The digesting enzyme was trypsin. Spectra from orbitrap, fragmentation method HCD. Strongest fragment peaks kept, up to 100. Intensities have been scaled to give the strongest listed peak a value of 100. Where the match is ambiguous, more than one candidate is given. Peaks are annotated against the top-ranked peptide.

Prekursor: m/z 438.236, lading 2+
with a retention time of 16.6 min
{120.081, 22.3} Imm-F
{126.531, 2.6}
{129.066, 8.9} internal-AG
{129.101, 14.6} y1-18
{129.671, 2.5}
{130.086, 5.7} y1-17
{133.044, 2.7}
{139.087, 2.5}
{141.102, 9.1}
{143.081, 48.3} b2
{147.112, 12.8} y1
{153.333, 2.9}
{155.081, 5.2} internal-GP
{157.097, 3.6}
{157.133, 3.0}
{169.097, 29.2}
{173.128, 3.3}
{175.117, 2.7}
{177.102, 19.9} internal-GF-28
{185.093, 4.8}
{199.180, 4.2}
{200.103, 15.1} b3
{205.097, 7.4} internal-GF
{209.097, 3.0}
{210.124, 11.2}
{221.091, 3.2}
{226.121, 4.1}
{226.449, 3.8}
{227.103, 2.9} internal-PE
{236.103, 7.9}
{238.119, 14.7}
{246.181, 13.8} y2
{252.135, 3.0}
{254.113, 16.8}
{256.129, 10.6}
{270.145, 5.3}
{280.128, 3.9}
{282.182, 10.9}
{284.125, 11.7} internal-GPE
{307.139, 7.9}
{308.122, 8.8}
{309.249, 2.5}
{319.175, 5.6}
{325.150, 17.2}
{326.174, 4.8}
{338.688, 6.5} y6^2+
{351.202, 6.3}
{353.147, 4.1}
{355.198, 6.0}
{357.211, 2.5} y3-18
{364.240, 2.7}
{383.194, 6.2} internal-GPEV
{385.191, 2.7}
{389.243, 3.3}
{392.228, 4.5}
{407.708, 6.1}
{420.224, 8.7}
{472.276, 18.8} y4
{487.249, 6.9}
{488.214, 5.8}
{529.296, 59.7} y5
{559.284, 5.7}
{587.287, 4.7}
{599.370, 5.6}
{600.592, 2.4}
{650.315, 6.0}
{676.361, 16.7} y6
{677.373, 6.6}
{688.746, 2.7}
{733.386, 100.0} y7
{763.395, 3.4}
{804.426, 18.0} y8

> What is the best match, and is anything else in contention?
{"AAGFGPEVK": 0.99}